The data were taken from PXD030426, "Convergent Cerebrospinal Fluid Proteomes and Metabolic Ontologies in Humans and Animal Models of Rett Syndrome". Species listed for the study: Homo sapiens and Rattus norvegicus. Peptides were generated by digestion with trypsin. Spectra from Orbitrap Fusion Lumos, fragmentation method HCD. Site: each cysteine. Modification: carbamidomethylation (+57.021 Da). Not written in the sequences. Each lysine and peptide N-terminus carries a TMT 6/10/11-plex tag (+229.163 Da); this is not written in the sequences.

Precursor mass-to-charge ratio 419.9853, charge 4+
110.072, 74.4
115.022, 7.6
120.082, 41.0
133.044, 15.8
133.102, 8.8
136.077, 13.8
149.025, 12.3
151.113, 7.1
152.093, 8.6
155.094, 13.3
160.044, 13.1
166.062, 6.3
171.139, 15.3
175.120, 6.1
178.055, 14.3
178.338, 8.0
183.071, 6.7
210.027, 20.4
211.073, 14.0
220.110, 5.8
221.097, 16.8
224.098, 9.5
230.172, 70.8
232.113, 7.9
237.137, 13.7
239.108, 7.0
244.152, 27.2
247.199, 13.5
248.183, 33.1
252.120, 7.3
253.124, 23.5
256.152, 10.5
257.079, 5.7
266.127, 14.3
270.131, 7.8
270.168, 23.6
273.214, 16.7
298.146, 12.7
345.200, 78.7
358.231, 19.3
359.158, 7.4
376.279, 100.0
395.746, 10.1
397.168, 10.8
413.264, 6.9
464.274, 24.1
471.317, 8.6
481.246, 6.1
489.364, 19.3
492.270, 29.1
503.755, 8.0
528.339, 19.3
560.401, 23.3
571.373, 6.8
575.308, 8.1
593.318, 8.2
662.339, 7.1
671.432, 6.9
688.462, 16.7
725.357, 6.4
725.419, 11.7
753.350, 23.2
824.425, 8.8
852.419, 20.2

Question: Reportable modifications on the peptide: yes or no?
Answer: Modifications to report: none.

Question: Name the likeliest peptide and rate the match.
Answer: DFTCVHQALK
Estimated probability: 99%
Other candidates: none in contention

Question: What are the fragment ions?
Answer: y1 at 376.279, b1 at 345.200, imm(H) at 110.072, intact tag at 230.172, imm(F) at 120.082, b2 at 492.270, a2 at 464.274, y3 at 560.401, b4 at 753.350, b5 at 852.419, y2 at 489.364, y4 at 688.462, imm(C(cam)) at 133.044, int HQ at 266.127, int VH at 237.137, int CVH at 397.168, a5 at 824.425, b3 at 593.318, b3-H2O at 575.308, y5++ at 413.264, y4-NH3 at 671.432, a4 at 725.357

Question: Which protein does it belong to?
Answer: Plasma protease C1 inhibitor (SERPING1, P05155, Homo sapiens), residues 202 to 211.

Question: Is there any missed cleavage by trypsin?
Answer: Missed sites: 0.

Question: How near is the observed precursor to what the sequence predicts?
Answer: The computed m/z is 419.9853; the error is therefore 0.0 ppm.